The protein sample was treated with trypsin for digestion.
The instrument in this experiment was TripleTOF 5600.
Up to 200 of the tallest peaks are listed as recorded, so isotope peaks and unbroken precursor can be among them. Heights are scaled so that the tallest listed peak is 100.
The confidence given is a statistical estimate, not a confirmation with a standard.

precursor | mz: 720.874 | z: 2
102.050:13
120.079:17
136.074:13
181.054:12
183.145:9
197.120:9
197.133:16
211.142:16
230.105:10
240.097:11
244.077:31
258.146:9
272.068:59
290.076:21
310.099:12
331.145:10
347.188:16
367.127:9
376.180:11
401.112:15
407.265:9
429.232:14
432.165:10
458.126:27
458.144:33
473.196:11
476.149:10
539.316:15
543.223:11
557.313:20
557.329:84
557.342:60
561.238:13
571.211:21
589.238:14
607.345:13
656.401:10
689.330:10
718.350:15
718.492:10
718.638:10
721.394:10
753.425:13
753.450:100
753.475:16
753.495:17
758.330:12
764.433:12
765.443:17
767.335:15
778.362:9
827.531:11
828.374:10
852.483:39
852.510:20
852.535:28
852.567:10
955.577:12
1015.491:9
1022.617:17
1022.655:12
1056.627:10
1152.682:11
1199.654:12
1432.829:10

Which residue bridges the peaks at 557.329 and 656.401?
Observed 99.072, residue mass 99.068, matched to valine (V).

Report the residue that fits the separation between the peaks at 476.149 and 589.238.
A gap of 113.089 fits leucine or isoleucine (L/I), residue mass 113.084.

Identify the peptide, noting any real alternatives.
#1 EC[+57.0215]EGIVPVPLAEK [99%]

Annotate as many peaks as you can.
347.188 [y(3)], 557.329 [y(5)], 656.401 [y(6)], 753.450 [y(7)], 852.510 [y(8)], 1022.617 [y(10)], 290.076 [b(2)], 476.149 [b(4)], 589.238 [b(5)], 258.146 [y(2)-H2O], 539.316 [y(5)-H2O], 272.068 [b(2)-H2O], 401.112 [b(3)-H2O], 458.126 [b(4)-H2O], 571.211 [b(5)-H2O], 767.335 [b(7)-H2O], 407.265 [int(PVPL)], 607.345 [int(PVPLAE)]

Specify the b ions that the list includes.
b2, b4 and b5.